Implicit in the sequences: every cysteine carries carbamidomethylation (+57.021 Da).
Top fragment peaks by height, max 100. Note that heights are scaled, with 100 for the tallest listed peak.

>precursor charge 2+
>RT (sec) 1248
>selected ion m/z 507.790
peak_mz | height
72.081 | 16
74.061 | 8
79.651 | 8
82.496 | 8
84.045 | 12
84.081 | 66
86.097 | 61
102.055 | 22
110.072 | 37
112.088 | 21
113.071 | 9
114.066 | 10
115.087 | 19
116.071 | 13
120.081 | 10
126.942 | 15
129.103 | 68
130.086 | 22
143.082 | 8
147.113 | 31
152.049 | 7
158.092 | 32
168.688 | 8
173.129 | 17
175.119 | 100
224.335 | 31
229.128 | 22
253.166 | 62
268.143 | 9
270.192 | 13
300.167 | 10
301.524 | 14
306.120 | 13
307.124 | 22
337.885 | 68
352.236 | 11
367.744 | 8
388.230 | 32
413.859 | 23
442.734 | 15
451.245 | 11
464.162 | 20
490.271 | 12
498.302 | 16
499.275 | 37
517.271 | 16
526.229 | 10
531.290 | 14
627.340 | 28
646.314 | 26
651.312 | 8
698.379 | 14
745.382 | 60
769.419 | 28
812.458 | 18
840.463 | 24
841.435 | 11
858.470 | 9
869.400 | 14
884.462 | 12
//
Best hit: LRVEEAAAR (prob. 99%)
Chemical formula: C42H75N15O14
Matched intensity: 54%
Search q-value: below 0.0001
Protein: methylmalonyl-CoA mutase (scpA, A0ABY6I019)
Location: 447-455
Stretches of unproven order: none
Annotation: 72.08: imm(V) | 84.05: imm(E-H2O) | 86.10: imm(L/I) | 102.06: imm(E) | 112.09: imm(R-NH3) | 115.09: int(AA-CO) | 143.08: int(AA) | 158.09: y1-NH3+ | 175.12: y1+ | 229.13: y2-NH3+ | 253.17: b2-NH3+ | 270.19: b2+ | 300.17: y3-NH3+ | 352.24: b3-NH3+ | 388.23: y4+ | 442.73: y8-NH3++ | 451.25: y8++ | 498.30: b4+ | 499.28: precursor-NH3++ | 517.27: y5+ | 627.34: b5+ | 646.31: y6+ | 698.38: b6+ | 745.38: y7+ | 769.42: b7+ | 812.46: a8+ | 840.46: b8+ | 884.46: y8-NH3+

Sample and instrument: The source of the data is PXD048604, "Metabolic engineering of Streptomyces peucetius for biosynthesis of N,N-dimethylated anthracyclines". Derived from Streptomyces peucetius subsp. caesius. The protein sample was treated with trypsin for digestion. Spectra were recorded on Q Exactive HF using HCD fragmentation.